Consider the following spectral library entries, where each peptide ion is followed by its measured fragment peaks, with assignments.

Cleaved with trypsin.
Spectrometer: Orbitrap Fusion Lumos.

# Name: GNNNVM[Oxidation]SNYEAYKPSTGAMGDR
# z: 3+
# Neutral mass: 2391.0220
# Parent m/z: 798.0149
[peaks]
• 891.397 / 100 "y9"
• 1019.495 / 20 "y10"
• 129.102 / 19
• 1829.808 / 13 "y17-CH4SO"
• 1182.550 / 11 "y11"
• 1253.598 / 10 "y12"
• 1894.797 / 10
• 873.891 / 9 "y16^2+"
• 175.119 / 8 "y1"
• 794.346 / 7 "y8"
• 172.071 / 5 "b2"
• 947.409 / 5 "y17^2+"
• 136.075 / 5 "imm Y"
• 1993.866 / 5
• 465.172 / 5
• 366.103 / 5
• 229.092 / 5 "int. NN"
• 383.130 / 5 "b4-NH3"
• 292.166 / 5 "int. YK"
• 606.268 / 4 "y6"
• 1382.600 / 4
• 1660.731 / 3
• 127.049 / 3
• 707.312 / 3 "y7"
• 446.202 / 3 "y9^2+"
• 269.088 / 3 "b3-NH3"
• 1383.625 / 3
• 478.200 / 3 "y4"
• 1840.778 / 3
• 400.155 / 3 "b4"
• 964.949 / 3
• 437.177 / 3
• 454.205 / 3
• 235.074 / 3 "int. M[Oxidation]S"
• 338.108 / 2
• 364.149 / 2 "int. YEA"
• 420.151 / 2
• 499.222 / 2 "b5"
• 482.199 / 2 "b5-NH3"
• 212.066 / 2
• 355.135 / 2
• 184.071 / 2 "int. SN-H2O"
• 773.350 / 2 "y14^2+"
• 349.117 / 2 "int. M[Oxidation]SN"
• 309.082 / 2
• 202.082 / 2 "int. SN"
• 321.083 / 2
• 548.205 / 2
• 155.044 / 2 "b2-NH3"
• 186.123 / 2
• 692.321 / 2
• 512.179 / 2 "int. M[Oxidation]SNY"
• 565.227 / 2
• 873.382 / 2 "y9-H2O"
• 953.409 / 2
• 938.902 / 2 "y17-NH3^2+"
• 286.113 / 2 "b3"
• 1021.964 / 1
• 461.177 / 1 "y4-NH3"
• 864.895 / 1 "y16-H2O^2+"
• 712.264 / 1
• 907.403 / 1
• 501.736 / 1 "y10-NH3^2+"
• 627.811 / 1
Assignment confidence: 0.99

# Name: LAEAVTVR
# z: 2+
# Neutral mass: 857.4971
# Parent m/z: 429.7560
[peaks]
• 674.381 / 100 "y6"
• 745.420 / 74 "y7"
• 545.339 / 62 "y5"
• 157.133 / 57 "a2"
• 185.128 / 39 "b2"
• 375.235 / 26 "y3"
• 267.108 / 21
• 474.305 / 21 "y4"
• 175.119 / 18 "y1"
• 656.365 / 10 "y6-H2O"
• 249.097 / 9
• 201.087 / 8 "int. AE"
• 358.207 / 8 "y3-NH3"
• 274.188 / 8 "y2"
• 244.164 / 8
• 314.173 / 7 "b3"
• 201.124 / 6 "int. VT"
• 412.160 / 6
• 173.128 / 6 "int. VT-CO"
• 257.161 / 6 "y2-NH3"
• 272.124 / 5 "int. AEA"
• 173.092 / 5 "int. AE-CO"
• 110.071 / 5
• 365.182 / 5
• 649.289 / 4
• 213.160 / 4
• 129.102 / 4
• 383.192 / 4
• 155.081 / 4
• 158.092 / 4 "y1-NH3"
• 335.854 / 4
• 154.571 / 3
• 133.886 / 3
• 147.310 / 3
• 117.731 / 3
• 110.766 / 2
• 115.109 / 2
Assignment confidence: 0.99

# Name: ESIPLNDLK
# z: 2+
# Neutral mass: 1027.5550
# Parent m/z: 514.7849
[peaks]
• 699.402 / 100 "y6"
• 440.213 / 20 "int. PLND"
• 199.071 / 10 "b2-H2O"
• 260.196 / 10 "y2"
• 602.350 / 9 "y5"
• 217.081 / 9 "b2"
• 489.265 / 9 "y4"
• 553.296 / 6 "int. PLNDL"
• 525.302 / 5
• 312.155 / 4 "b3-H2O"
• 183.149 / 4 "int. IP-CO"
• 812.486 / 3 "y7"
• 189.087 / 3 "a2"
• 147.113 / 3 "y1"
• 325.186 / 3 "int. PLN"
• 181.060 / 3
• 211.143 / 3 "int. IP"
• 343.160 / 3 "int. LND"
• 171.076 / 3
• 129.102 / 2 "y1-H2O"
• 284.159 / 2
• 681.391 / 2 "y6-H2O"
• 375.223 / 2 "y3"
• 682.381 / 2 "y6-NH3"
• 266.149 / 2
• 178.212 / 1
• 102.055 / 1 "a1"
• 571.308 / 1
• 130.086 / 1 "y1-NH3"
• 472.238 / 1 "y4-NH3"
Assignment confidence: 0.99